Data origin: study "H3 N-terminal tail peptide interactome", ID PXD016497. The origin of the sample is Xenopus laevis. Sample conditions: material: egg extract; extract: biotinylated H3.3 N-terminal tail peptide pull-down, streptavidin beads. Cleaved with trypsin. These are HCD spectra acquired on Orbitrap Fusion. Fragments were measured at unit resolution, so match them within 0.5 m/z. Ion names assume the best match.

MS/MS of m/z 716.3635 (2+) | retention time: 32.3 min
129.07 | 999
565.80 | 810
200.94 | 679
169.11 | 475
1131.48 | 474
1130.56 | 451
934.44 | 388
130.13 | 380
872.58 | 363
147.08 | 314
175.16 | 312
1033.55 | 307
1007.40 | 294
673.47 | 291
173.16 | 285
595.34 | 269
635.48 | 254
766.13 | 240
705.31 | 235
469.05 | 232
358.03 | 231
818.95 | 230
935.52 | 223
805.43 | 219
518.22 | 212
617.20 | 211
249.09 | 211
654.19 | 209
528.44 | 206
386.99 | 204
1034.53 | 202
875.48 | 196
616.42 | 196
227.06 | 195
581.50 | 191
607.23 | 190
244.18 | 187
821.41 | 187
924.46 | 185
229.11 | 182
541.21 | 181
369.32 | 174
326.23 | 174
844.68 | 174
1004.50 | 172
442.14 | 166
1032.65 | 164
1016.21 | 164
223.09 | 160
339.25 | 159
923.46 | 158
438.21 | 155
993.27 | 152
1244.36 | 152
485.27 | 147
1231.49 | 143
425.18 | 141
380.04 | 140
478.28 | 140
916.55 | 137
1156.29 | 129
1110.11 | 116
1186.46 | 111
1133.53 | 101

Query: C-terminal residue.
Lysine, i.e. K.

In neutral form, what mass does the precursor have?
1430.712 Da, where the mass equals 2 times (m/z − 1.00728).

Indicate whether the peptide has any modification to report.
No modifications to list.

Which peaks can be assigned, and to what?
{"y1 +K": 147.08, "y4 +IEE": 518.22, "y5 +V": 617.20, "y7 +ST": 805.43, "y8 +E": 934.44, "y9 +V": 1033.55, "y10 +P": 1130.56, "y10++": 565.80, "y11 +T": 1231.49, "y11++": 616.42, "b2 +AE": 200.94, "y1-H2O": 129.07, "a2": 173.16, "y8 M+1": 935.52, "y9 M+1": 1034.53}

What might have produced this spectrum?
1) AETPVESTVIEEK 99%

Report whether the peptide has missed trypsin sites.
No missed cleavages.